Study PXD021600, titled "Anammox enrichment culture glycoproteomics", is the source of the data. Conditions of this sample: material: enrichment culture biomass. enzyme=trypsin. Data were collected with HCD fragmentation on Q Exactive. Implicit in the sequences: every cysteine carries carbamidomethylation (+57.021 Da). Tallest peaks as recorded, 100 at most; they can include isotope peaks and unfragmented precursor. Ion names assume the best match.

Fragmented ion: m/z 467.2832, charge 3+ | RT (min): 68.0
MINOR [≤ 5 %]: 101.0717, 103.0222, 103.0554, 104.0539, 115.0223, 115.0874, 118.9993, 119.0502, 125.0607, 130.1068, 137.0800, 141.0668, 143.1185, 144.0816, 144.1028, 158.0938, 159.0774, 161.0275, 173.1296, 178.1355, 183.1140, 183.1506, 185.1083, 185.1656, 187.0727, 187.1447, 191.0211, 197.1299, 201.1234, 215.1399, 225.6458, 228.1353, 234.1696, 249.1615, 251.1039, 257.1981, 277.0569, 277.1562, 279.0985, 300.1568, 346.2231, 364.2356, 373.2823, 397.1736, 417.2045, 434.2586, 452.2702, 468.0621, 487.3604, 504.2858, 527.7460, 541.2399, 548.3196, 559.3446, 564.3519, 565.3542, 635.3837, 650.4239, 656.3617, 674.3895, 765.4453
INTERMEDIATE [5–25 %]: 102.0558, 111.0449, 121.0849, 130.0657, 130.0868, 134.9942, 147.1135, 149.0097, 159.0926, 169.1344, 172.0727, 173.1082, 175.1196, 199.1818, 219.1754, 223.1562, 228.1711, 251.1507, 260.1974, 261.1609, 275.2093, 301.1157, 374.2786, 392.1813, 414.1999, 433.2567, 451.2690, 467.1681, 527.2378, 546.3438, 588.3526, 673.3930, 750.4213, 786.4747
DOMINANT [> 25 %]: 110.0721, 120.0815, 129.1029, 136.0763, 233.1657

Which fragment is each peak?
129.1029 y1-H2O, 136.0763 immonium Y, 110.0721 immonium H, 147.1135 y1, 251.1507 b2, 130.0868 y1-NH3, 451.2690 b4, 433.2567 b4-H2O, 275.2093 y2, 374.2786 y3, 223.1562 a2, 546.3438 b5-H2O, 750.4213 b7, 392.1813 internal-DYL, 346.2231 b3-H2O, 564.3519 b5, 487.3604 y4, 765.4453 y6, 300.1568 internal-LAD, 364.2356 b3, 137.0800 immonium Y isotope, 434.2586 b4-H2O isotope, 650.4239 y5, 635.3837 b6, 130.1068 y1-H2O isotope, 452.2702 b4 isotope, 565.3542 b5 isotope, 257.1981 y2-H2O

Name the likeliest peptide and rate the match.
HLLSLADYLVKK (confidence 0.99)

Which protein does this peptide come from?
Pyruvate:ferredoxin (Flavodoxin) oxidoreductase (nifJ, Q1Q552, Kuenenia stuttgartiensis), residues 967 to 978.

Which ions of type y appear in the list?
y1, y2, y3, y4, y5 and y6.

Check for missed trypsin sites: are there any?
Number missed: 1, directly after K11.

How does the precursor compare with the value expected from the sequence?
m/z (calc) = 467.2818; error = +3.1 ppm.